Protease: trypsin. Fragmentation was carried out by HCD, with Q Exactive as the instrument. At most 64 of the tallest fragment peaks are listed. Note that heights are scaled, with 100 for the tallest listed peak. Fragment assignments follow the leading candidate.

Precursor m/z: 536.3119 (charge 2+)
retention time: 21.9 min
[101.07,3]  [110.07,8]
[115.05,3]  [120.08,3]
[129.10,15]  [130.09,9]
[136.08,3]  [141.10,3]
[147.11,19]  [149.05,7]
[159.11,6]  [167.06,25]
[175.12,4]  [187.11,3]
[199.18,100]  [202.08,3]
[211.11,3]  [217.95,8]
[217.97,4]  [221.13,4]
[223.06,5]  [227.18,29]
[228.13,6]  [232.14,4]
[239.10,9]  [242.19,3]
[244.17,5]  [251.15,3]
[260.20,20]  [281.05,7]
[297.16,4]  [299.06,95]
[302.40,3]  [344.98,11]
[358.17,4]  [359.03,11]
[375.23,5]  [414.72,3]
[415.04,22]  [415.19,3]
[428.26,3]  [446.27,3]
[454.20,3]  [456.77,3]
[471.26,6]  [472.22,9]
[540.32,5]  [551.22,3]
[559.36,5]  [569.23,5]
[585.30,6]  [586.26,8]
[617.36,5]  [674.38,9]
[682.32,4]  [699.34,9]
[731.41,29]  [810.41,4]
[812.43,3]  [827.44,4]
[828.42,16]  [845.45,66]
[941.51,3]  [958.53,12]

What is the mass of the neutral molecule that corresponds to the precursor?
The calculation (m/z − 1.00728) × 2 returns 1070.609 Da.

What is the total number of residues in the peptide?
A total of 9 residues.

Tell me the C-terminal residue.
It is lysine (K).

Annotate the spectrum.
147.11,y1 +K
260.20,y2 +I
375.23,y3 +D
617.36,y4 +K[GG]
674.38,y5 +G
731.41,y6 +G
845.45,y7 +N
958.53,y8 +L
227.18,b2 +IL
812.43,b7
129.10,y1-H2O
130.09,y1-NH3
242.19,y2-H2O
827.44,y7-H2O
828.42,y7-NH3
414.72,y7-NH3^2
941.51,y8-NH3
199.18,a2
115.05,internal GG
228.13,internal LN
358.17,internal K[GG]D
415.19,internal GK[GG]D
472.22,internal GGK[GG]D

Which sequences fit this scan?
ILNGGK[GG]DIK
Assignment confidence: 99%

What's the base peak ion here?
The signal at m/z 199.18 corresponds to a2, namely the first 2 residues (IL), charge 1+, minus CO.